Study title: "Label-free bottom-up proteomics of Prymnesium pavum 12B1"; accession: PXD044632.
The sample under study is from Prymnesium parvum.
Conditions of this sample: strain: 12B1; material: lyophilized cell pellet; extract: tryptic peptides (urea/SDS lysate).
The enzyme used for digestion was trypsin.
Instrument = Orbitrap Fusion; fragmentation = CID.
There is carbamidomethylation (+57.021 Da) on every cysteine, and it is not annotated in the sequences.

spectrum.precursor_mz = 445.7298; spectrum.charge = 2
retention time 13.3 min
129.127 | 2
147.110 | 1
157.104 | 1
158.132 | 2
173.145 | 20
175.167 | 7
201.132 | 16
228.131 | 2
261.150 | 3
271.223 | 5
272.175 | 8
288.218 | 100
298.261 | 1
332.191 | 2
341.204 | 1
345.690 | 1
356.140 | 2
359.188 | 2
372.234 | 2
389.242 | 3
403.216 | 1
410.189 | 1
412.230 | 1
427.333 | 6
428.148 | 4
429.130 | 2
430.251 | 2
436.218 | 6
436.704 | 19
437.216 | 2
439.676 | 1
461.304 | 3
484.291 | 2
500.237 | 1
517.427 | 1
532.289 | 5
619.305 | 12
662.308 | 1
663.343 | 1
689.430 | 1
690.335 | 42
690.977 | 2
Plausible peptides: {"SLASAENAK": "99%"}
PTMs: none; Theoretical neutral mass: 889.4505 Da; Error: -6.1 ppm; Cleavages seen: 5 of 8; Source protein: Histidine kinase/HSP90-like ATPase domain-containing protein (AB1Y20_009262, A0AB34K0Z7); Residues: 522-530; Organism: Prymnesium parvum
Labelled peaks:
y1 147.110
y3 332.191
y5 532.289
y6 619.305
y7 690.335
b4 359.188
b5-H2O 412.230
p-NH3++ 437.216